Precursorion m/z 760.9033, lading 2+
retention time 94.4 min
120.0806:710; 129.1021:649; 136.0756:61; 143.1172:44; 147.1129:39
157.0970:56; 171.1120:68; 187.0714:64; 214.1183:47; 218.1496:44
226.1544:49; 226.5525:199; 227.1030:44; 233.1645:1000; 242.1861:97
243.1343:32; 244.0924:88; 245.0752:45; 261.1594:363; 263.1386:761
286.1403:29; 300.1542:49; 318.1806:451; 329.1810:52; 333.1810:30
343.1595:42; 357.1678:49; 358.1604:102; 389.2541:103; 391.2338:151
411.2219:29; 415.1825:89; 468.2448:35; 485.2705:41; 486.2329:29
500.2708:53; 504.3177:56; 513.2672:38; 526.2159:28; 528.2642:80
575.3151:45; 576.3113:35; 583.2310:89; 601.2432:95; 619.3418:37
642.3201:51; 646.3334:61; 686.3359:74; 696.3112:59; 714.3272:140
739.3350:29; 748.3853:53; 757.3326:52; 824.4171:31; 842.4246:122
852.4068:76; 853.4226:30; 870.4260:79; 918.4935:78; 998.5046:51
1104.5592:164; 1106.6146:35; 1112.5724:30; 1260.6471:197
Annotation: y2 +PF 263.1386, y3 +K 391.2338, y4 +L 504.3177, y5 +D 619.3418, y6 +E 748.3853, y8 +GI 918.4935, y10 +GE 1104.5592, y12 +GV 1260.6471, b2 +FI 261.1594, b3 +G 318.1806, b7-H2O 642.3201, a2 233.1645, int GV-CO 129.1021, int IG-CO 143.1172, int GV 157.0970, int IG 171.1120, int GE 187.0714, int GVG 214.1183, int KP 226.1544, int LK 242.1861, int IE 243.1343, int GEG 244.0924, int ED 245.0752, int VGE 286.1403, int EGI 300.1542, int GVGE 343.1595, int IED 358.1604, int GIED 415.1825, imm F 120.0806
Candidate peptides:
#1 FIGVGEGIEDLKPF (confidence 0.99)
Elemental formula: C72H109N15O21; Monoisotopic mass: 1519.7922 Da; Precursor error: -0.1 ppm; Bonds covered: 9 of 13; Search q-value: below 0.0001; From protein: Signal recognition particle receptor FtsY (ftsY, H9UEZ5); Location: 270-283; Taxon: Fervidobacterium pennivorans; Observed mass: 1519.792 Da; Cleavage: one end was not made by the enzyme; Order not shown by the fragments: F1-I2, G5-E6, G7-I8, P13-F14

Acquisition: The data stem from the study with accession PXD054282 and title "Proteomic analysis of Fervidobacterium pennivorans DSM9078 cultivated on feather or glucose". Origin (species): Fervidobacterium pennivorans DSM 9078. Proteins were extracted by bead-beating, briefly run into SDS-PAGE as a single band, alkylated and digested with trypsin. Peptides were analysed on an Orbitrap Exploris 480 in data-dependent mode and quantified by spectral counting. Sample details: strain: DSM 9078; genome: CP003260. The protein sample was treated with trypsin for digestion. Instrument for these spectra: Orbitrap Exploris 480.